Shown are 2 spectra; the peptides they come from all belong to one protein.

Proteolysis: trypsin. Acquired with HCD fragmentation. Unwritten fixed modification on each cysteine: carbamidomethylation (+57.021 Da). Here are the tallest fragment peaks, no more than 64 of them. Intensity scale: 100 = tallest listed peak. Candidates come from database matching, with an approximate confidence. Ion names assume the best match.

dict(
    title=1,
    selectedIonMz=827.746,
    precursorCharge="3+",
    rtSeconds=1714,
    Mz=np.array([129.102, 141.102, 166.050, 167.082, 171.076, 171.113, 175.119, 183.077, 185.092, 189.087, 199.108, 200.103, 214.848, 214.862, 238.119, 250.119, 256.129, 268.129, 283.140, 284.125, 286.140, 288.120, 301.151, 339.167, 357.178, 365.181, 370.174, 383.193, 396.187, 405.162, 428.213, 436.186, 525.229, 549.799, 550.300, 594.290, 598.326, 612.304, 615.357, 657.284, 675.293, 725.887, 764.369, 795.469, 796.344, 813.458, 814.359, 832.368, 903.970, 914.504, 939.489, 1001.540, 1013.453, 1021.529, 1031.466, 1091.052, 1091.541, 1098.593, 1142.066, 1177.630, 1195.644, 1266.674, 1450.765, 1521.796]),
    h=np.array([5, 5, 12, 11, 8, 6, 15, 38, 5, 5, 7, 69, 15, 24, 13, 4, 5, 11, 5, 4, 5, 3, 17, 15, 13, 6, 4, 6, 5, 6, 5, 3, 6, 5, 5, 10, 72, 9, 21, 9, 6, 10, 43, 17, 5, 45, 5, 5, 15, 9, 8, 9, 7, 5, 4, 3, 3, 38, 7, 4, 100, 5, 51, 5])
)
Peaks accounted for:
m/z 175.119: y1 +R
m/z 615.357: y6
m/z 813.458: y8 +PT
m/z 914.504: y9 +T
m/z 1001.540: y10 +S
m/z 1098.593: y11 +P
m/z 549.799: y11(2+)
m/z 1195.644: y12 +P
m/z 598.326: y12(2+)
m/z 1266.674: y13 +A
m/z 1450.765: y15 +PS
m/z 725.887: y15(2+)
m/z 1521.796: y16 +A
m/z 903.970: y19(2+) +PTS
m/z 939.489: y20(2+) +A
m/z 1091.052: y23(2+) +STD
m/z 200.103: b2 +AQ
m/z 301.151: b3 +T
m/z 675.293: b7
m/z 1031.466: b11
m/z 1177.630: y12-H2O
m/z 183.077: b2-NH3
m/z 283.140: b3-H2O
m/z 284.125: b3-NH3
m/z 370.174: b4-H2O
m/z 657.284: b7-H2O
m/z 1013.453: b11-H2O
m/z 167.082: PS-H2O internal
m/z 171.076: TS-H2O internal
m/z 171.113: PT-CO internal
m/z 185.092: PS internal
m/z 189.087: TS internal
m/z 199.108: PT internal
m/z 238.119: SAP-H2O internal
m/z 256.129: SAP internal
m/z 268.129: PTS-H2O internal
m/z 286.140: PTS internal
m/z 288.120: TDA internal
m/z 357.178: APTS internal
m/z 383.193: PPST internal
m/z 405.162: TSTD internal
m/z 550.300: y11(2+) M+1
Peptide matches:
- AQTSTDAPTSAPSAPPSTPTPSAGKR | near certain

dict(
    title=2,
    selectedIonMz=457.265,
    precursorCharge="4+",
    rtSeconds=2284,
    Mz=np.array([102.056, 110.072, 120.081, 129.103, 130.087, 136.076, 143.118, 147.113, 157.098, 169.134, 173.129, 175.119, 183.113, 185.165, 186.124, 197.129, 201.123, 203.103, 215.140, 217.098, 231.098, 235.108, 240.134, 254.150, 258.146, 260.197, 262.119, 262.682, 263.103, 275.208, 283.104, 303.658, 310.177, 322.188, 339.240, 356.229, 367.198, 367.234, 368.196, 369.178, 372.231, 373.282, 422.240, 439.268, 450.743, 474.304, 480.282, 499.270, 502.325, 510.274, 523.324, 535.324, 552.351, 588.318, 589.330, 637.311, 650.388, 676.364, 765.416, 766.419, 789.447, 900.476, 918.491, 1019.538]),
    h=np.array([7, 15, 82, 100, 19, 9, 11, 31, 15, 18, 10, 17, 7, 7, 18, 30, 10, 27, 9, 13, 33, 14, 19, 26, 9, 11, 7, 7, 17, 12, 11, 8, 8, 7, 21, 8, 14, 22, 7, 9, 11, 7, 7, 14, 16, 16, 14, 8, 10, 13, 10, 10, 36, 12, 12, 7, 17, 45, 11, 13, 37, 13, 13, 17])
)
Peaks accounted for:
m/z 147.113: y1 +K
m/z 275.208: y2 +K
m/z 474.304: y4 +AQ
m/z 589.330: y5 +D
m/z 676.364: y6 +S
m/z 789.447: y7 +L
m/z 918.491: y8 +E
m/z 1019.538: y9 +T
m/z 510.274: y9(2+)
m/z 588.318: y11(2+) +GV
m/z 186.124: b2 +GK
m/z 439.268: b5 +PVG
m/z 552.351: b6 +L
m/z 129.103: y1-H2O
m/z 130.087: y1-NH3
m/z 900.476: y8-H2O
m/z 450.743: y8-H2O(2+)
m/z 183.113: b4-NH3(2+)
m/z 422.240: b5-NH3
m/z 535.324: b6-NH3
m/z 240.134: GVT-H2O internal
m/z 254.150: PVG internal
m/z 258.146: GVT internal
m/z 367.234: PVGL internal
m/z 523.324: PVGLVG internal
m/z 102.056: E immonium
Peptide matches:
- GKPVGLVGVTELSDAQKK | near certain

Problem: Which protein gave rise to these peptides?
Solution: SURP and G-patch domain-containing protein 1 (SUGP1, Q8IWZ8, Homo sapiens).

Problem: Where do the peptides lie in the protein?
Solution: AQTSTDAPTSAPSAPPSTPTPSAGKR (99-124), GKPVGLVGVTELSDAQKK (426-443).

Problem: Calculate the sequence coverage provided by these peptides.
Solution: Coverage = 44/645 residues = 7%.